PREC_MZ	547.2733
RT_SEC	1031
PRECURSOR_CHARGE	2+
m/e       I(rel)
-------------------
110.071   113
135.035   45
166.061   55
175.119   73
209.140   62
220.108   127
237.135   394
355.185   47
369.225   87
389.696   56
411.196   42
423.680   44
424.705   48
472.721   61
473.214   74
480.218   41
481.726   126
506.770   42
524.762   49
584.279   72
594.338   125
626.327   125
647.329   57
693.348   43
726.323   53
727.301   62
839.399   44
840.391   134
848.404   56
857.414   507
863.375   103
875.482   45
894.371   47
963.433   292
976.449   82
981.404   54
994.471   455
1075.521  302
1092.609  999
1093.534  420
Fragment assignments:
110.071 immonium H
209.140 a2
237.135 b2
411.196 b4
424.705 b8(2+)
472.721 b9-H2O(2+)
473.214 b9-NH3(2+)
481.726 b9(2+)
584.279 y5
647.329 b6
839.399 y8-H2O
840.391 y8-NH3
848.404 b8
857.414 y8
994.471 y9
1093.534 p
Assignment: VHSSVHSNNL
Assignment confidence: 99%
Alternative assignments: nothing close
Chemical formula: C45H72N16O16
Calculated monoisotopic mass: 1092.5312 Da
Error: +0.8 ppm
Intensity explained: 47%
Protein match: Transport and Golgi organization protein 1 homolog (MIA3, Q5JRA6)
Species: Homo sapiens
Order not fixed by the main ion series: S7-N8

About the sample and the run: In terms of species, the sample is from Homo sapiens. Conditions of this sample: material: primary tumor tissue (colon); clinical group: colorectal adenocarcinoma; extract: HLA class I peptides (W6/32 immunoprecipitation). Measurement was carried out with no protease digestion. Analysis was carried out on Orbitrap Ascend.